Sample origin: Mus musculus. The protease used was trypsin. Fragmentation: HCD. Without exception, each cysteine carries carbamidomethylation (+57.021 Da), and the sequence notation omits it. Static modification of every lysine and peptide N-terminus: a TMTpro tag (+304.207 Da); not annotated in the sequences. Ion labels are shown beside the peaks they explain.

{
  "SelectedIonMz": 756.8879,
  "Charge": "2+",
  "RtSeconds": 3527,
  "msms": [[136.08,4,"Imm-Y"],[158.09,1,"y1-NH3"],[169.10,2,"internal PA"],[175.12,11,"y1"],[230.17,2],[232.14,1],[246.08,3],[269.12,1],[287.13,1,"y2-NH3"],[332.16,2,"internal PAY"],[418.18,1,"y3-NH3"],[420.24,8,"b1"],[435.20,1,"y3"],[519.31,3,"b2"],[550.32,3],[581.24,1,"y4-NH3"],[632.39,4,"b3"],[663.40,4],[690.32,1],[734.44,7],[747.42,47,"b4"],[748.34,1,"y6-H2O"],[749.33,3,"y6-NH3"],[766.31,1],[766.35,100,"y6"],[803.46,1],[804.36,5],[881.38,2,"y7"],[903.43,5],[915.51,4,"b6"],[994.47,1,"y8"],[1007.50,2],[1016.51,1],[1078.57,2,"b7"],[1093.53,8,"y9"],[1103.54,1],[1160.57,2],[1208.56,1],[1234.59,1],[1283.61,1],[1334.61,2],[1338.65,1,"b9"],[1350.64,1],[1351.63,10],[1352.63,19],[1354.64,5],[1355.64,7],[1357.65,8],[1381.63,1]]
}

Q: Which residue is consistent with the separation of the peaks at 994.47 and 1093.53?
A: gap=99.06; residue=valine (V); residue mass=99.07

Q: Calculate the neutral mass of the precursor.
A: Evaluating 2 × (m/z − 1.00728) gives 1511.761 Da.

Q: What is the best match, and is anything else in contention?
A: DVLDPAYMER
Conf.: 0.99

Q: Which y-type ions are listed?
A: y1, y3, y6, y7, y8 and y9.

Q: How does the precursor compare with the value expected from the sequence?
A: Taking 756.8880 as the calculated m/z, the error equals -0.1 ppm.